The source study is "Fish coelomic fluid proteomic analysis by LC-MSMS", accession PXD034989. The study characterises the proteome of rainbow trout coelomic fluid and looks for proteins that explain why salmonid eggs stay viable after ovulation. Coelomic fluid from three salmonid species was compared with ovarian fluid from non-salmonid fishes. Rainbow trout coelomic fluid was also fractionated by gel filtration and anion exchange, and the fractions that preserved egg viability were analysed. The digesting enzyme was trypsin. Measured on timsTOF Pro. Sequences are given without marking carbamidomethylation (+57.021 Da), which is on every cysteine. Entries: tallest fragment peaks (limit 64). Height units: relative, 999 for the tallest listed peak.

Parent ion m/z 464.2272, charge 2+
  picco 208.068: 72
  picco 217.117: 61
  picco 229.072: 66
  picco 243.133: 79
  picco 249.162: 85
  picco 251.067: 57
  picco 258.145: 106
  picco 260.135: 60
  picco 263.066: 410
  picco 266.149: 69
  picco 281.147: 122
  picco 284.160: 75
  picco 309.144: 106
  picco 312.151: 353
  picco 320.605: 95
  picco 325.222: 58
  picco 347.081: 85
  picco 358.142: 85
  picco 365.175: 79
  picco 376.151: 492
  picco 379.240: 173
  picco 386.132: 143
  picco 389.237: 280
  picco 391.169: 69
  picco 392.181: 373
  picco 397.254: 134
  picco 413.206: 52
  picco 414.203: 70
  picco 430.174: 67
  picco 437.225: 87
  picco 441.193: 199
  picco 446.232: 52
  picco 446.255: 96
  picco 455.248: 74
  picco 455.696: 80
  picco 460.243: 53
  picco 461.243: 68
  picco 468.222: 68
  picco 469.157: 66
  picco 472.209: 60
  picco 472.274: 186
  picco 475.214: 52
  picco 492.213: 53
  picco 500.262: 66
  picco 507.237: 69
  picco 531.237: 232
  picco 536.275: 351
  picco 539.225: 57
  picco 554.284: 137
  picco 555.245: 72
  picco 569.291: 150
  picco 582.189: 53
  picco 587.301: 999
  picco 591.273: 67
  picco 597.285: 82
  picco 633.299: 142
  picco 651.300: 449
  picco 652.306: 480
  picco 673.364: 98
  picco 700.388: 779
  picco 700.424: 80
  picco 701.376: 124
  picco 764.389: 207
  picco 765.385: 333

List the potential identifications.
YIDM(+15.99)IEK
Confidence in the match: very high, 99%

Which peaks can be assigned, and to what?
ion	m/z
a2	249.162
y2-H2O	258.145
int. IDM(+15.99)	376.151
y3	389.237
b3	392.181
y4-CH4SO	472.274
y4	536.275
b4	539.225
y5-CH4SO	587.301
y5-H2O	633.299
y5	651.300
b5	652.306
y6-CH4SO	700.388
y6	764.389

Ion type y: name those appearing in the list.
y3, y4, y5 and y6.

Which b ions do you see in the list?
b3, b4 and b5.

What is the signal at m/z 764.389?
Peak m/z 764.389 -> y6: the last 6 residues (IDMIEK), charge 1+.